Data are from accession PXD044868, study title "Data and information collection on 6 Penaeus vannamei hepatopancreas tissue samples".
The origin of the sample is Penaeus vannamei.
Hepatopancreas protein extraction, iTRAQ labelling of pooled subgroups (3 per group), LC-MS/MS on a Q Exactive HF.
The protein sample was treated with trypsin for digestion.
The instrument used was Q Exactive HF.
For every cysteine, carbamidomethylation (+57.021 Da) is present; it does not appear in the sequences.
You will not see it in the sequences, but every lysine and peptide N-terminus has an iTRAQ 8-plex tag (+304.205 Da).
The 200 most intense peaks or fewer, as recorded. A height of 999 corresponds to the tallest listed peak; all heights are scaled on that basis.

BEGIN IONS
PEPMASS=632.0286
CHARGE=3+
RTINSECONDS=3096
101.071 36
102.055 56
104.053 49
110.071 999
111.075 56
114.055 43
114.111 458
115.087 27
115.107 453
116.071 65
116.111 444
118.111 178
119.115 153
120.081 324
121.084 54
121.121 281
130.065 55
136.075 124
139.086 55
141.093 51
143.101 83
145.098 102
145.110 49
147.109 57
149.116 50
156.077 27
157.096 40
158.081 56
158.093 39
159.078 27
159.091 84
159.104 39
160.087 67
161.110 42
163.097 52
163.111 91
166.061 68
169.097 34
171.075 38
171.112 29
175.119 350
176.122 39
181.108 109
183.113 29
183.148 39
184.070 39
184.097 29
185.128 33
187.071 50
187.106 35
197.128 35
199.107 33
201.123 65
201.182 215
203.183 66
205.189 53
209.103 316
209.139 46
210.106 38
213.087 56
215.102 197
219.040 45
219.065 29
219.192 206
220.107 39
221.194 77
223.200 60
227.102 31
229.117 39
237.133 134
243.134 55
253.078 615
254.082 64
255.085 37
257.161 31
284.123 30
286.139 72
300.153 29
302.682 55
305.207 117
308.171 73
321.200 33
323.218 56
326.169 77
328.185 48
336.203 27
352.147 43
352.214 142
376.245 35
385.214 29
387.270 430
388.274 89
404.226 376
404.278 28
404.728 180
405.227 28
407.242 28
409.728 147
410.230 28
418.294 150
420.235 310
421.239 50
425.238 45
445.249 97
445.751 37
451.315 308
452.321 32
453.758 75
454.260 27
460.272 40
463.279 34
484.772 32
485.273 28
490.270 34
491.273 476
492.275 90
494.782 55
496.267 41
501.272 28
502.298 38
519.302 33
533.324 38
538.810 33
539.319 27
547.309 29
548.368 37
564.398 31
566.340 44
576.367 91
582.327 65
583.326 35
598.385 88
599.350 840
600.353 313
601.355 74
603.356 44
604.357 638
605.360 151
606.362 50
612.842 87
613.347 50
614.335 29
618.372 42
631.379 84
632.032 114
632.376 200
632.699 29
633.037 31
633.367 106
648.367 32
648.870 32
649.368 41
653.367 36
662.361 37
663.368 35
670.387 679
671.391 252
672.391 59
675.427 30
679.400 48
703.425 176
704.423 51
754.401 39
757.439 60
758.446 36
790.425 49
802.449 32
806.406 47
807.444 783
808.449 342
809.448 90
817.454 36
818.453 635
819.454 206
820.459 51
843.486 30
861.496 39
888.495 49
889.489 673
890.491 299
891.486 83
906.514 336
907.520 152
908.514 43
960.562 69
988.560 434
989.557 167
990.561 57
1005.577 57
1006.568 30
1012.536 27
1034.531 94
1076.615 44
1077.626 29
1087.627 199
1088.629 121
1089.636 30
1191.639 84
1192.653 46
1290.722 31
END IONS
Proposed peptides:
1. DAIVDAVVHAPDLVR (almost certain)
PTMs: only the fixed ones; Intensity explained: 71%; Protein match: Importin-7 (C7M84_015813, A0A3R7MNI6); Location: 31-45; Neutral mass: 1893.064 Da; Residues whose order the peaks leave open: L13-V14
Matched peaks:
- 175.119: y1
- 387.270: y3
- 502.298: y4
- 599.350: y5
- 670.387: y6
- 807.444: y7
- 404.226: y7^2+
- 906.514: y8
- 453.758: y8^2+
- 1005.577: y9
- 1076.615: y10
- 538.810: y10^2+
- 1191.639: y11
- 1290.722: y12
- 420.235: b1
- 491.273: b2
- 604.357: b3
- 703.425: b4
- 818.453: b5
- 889.489: b6
- 988.560: b7
- 1087.627: b8
- 612.842: b9^2+
- 648.367: b10^2+
- 754.401: b12^2+
- 158.093: y1-NH3
- 257.161: y2-NH3
- 243.134: y4-NH3^2+
- 582.327: y5-NH3
- 653.367: y6-NH3
- 790.425: y7-NH3
- 888.495: y8-H2O
- 445.249: y8-NH3^2+
- 494.782: y9-NH3^2+
- 463.279: a2
- 576.367: a3
- 675.427: a4
- 861.496: a6
- 960.562: a7
- 169.097: int. AP
- 171.112: int. AV
- 181.108: int. HA-CO
- 185.128: int. AI
- 187.071: int. DA
- 187.106: int. VD-CO
- 201.123: int. DL-CO
- 209.103: int. HA
- 209.139: int. VH-CO
- 213.087: int. PD
- 215.102: int. VD
- 229.117: int. DL
- 237.133: int. VH
- 284.123: int. APD
- 286.139: int. VDA
- 308.171: int. VHA
- 326.169: int. PDL
- 328.185: int. IVD
- 336.203: int. VVH
- 425.238: int. PDLV
- 110.071: immonium H
- 114.111: reporter
- 115.107: reporter
- 116.111: reporter
- 118.111: reporter
- 119.115: reporter
- 121.121: reporter
- 111.075: immonium H iso1
- 176.122: y1 iso1
- 210.106: int. HA iso1
- 388.274: y3 iso1
- 404.728: y7^2+ iso1
- 405.227: y7^2+ iso2
- 421.239: b1 iso1
- 445.751: y8-NH3^2+ iso1
- 454.260: y8^2+ iso1
- 492.275: b2 iso1
- 583.326: y5-NH3 iso1
- 600.353: y5 iso1
- 601.355: y5 iso2
- 605.360: b3 iso1
- 606.362: b3 iso2
- 613.347: b9^2+ iso1
- 648.870: b10^2+ iso1
- 649.368: b10^2+ iso2
- 671.391: y6 iso1
- 672.391: y6 iso2
- 704.423: b4 iso1
- 808.449: y7 iso1
- 809.448: y7 iso2
- 819.454: b5 iso1
- 820.459: b5 iso2
- 890.491: b6 iso1
- 907.520: y8 iso1
- 989.557: b7 iso1
- 990.561: b7 iso2
- 1077.626: y10 iso1
- 1088.629: b8 iso1
- 1089.636: b8 iso2
- 1192.653: y11 iso1